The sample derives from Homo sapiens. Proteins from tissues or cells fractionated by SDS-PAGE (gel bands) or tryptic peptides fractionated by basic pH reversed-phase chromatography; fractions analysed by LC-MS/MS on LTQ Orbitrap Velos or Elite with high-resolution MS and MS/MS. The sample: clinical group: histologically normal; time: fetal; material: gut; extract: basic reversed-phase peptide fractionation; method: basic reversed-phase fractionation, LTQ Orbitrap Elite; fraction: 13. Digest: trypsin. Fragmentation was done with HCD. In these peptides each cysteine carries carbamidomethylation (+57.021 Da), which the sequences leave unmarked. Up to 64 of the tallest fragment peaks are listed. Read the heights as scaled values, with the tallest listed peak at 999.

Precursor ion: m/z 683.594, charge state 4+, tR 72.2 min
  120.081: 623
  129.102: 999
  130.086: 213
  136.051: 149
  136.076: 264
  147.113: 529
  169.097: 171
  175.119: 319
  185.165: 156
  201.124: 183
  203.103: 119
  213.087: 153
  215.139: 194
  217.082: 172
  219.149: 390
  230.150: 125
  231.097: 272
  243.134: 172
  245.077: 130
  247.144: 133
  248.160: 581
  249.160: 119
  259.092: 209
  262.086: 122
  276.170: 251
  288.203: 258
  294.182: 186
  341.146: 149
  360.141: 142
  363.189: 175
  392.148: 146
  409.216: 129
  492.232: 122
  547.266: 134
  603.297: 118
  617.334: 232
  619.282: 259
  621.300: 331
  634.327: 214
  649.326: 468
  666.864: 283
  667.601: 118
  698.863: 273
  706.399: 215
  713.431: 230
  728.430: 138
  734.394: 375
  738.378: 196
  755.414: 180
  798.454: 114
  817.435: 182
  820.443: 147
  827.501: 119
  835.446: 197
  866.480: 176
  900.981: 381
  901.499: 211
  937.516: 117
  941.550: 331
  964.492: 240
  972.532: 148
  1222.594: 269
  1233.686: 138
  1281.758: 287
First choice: FRSETITEEELVGLM[+15.9949]NKFVEDTK - secure
Modifications: oxidation on M15 | Chemical formula: C119H191N29O42S | Calculated monoisotopic mass: 2730.3422 Da | Bond coverage: 13 of 22 | From protein: Carbonyl reductase [NADPH] 1 (CBR1, P16152) | Protein positions: 158-180 | Order taken from the database: F1-T5, G13-K17, F18-V19
Ion assignments: 120.081 is immonium F, 129.102 is y1-H2O, 130.086 is y1-NH3, 147.113 is y1, 230.150 is y2-H2O, 248.160 is y2, 360.141 is internal TEE, 363.189 is y3, 409.216 is b7-H2O++, 492.232 is y4, 547.266 is b9++, 603.297 is b5-H2O, 617.334 is y11-CH4SO++, 621.300 is b5, 649.326 is y11++, 666.864 is y12-CH4SO++, 698.863 is y12++, 734.394 is b6, 738.378 is y6, 755.414 is y13++, 817.435 is b7-H2O, 835.446 is b7, 964.492 is b8, 1222.594 is y10-H2O